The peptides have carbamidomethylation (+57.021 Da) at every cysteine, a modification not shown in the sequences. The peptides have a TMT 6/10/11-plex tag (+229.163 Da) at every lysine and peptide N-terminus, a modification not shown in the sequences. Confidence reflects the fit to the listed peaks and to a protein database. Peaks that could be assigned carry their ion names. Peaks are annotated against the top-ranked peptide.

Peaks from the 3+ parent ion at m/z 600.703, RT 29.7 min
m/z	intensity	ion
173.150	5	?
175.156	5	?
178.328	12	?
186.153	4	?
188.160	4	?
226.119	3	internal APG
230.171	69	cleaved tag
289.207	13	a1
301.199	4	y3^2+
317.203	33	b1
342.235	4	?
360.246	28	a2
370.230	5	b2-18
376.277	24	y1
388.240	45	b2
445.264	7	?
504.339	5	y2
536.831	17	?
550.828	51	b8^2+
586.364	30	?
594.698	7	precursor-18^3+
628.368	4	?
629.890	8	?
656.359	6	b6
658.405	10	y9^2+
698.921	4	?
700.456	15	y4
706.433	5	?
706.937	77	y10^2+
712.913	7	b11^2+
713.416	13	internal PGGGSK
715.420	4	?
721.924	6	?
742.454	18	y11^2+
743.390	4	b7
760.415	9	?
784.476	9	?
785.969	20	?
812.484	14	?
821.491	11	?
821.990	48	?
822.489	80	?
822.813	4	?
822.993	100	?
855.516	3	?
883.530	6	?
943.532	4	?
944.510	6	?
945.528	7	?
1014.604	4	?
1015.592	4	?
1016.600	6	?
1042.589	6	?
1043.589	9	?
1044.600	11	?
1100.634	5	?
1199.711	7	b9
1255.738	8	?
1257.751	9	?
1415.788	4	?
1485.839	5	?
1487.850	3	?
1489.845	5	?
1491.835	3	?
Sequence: SAPGGGSKVPQK
Posterior probability: 0.99
Modifications: only the fixed ones
Elemental formula: C71[13C]12H141N18[15N]3O22
Calculated mass: 1799.0874 Da
Matched intensity: 46%
Cleavages seen: 9 of 11
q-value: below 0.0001
From protein: Nucleophosmin (NPM1, P06748)
Position in protein: 143-154
Residues the ladder does not order: none

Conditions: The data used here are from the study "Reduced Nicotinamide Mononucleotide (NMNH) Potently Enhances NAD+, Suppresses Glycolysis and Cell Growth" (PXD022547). Source organism: Homo sapiens. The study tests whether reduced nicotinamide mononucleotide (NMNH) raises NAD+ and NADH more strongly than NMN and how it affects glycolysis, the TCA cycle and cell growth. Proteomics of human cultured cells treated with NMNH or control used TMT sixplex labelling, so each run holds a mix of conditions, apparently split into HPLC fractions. Peptides were generated by digestion with trypsin. Measured on Orbitrap Fusion Lumos (HCD).